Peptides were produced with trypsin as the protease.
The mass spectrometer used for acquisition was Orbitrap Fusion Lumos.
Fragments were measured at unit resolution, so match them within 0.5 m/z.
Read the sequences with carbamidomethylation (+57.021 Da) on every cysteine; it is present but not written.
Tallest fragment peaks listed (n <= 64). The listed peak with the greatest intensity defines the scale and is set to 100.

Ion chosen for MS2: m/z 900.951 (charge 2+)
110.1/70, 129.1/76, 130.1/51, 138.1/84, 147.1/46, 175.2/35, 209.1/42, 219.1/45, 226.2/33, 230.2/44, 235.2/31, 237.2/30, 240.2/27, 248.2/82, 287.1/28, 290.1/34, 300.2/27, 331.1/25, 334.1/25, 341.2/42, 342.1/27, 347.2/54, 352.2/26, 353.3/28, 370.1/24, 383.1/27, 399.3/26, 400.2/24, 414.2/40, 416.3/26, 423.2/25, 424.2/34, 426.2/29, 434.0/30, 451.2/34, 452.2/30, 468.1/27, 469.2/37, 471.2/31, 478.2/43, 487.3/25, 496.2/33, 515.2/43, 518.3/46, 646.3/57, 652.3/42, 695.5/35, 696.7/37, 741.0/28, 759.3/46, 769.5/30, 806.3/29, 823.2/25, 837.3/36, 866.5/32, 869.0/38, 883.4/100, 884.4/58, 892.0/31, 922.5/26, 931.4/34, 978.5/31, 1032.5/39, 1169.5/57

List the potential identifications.
* AM[Oxidation]AGSVVHTGDIGAGNVTK (prob. 0.99)

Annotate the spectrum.
110.1 [immonium H], 129.1 [y1-H2O], 147.1 [y1], 219.1 [b2], 248.2 [y2], 290.1 [b3], 347.2 [y3 or b4], 434.0 [b5], 515.2 [b6-H2O], 518.3 [y5], 646.3 [y7], 769.5 [b8], 892.0 [p-H2O++], 931.4 [y10], 1032.5 [y11], 1169.5 [y12]

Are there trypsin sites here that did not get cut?
None present.

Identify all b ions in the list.
b2, b3, b5 and b8.

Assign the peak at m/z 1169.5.
The peak at m/z 1169.5 is y12: the last 12 residues (HTGDIGAGNVTK), charge 1+.

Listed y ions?
y1, y2, y5, y7, y10, y11 and y12.